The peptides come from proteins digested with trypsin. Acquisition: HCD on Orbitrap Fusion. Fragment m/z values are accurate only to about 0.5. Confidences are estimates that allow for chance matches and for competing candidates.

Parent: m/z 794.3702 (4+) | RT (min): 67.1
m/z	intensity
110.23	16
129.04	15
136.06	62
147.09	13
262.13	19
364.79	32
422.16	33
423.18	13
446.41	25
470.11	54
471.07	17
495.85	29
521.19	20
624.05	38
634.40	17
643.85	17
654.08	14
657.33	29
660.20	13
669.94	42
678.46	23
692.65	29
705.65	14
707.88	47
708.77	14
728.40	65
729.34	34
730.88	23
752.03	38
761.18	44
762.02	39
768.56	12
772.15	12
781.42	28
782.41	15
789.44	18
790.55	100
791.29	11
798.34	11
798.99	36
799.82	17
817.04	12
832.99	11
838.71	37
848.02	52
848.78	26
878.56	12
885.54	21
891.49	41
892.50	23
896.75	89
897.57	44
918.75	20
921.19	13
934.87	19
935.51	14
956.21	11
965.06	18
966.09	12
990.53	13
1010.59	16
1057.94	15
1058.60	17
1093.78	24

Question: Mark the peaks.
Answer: y1 +K (147.09), y2 +D (262.13), y3 +C[Carbamidomethyl] (422.16), y4 +V (521.19), y5 +L (634.40), y6 +F (781.42), y13 2+ (848.02), y14 2+ +P (896.75), y15 2+ +H (965.06), y15 3+ (643.85), y17 2+ +NA (1057.94), y17 3+ (705.65), b6 (657.33), b7 +A (728.40), b7 2+ (364.79), b8 +Y (891.49), b8 2+ (446.41), b9 +V (990.53), b9 2+ (495.85), b13 2+ (692.65), b15 2+ +PD (798.34), b16 2+ +C[Carbamidomethyl] (878.56), b17 2+ +L (934.87), b19 3+ +HD (707.88), b20 3+ +C[Carbamidomethyl] (761.18), b24 3+ (918.75), b15-H2O 2+ (789.44), b12 2+ or b17 3+ (624.05), immonium H (110.23), immonium Y (136.06), b7 isotope (729.34), y6 isotope (782.41), b8 isotope (892.50)

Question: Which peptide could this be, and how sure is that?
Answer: RVESANAYVANAHPDC[Carbamidomethyl]LHDC[Carbamidomethyl]IFLVC[Carbamidomethyl]DK (99%)

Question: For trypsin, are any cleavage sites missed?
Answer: 1 (after R1).

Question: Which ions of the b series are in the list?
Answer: b6, b7, b8, b9, b13, b15, b16, b17, b19, b20 and b24.

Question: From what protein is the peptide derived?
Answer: Transcriptional repressor (N4G62_09290, A0ABU5LR83, Sphingomonas sanguinis), residues 85 to 111.

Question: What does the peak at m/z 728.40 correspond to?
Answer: m/z 728.40 is identified as b7, representing the first 7 residues (RVESANA), charge 1+.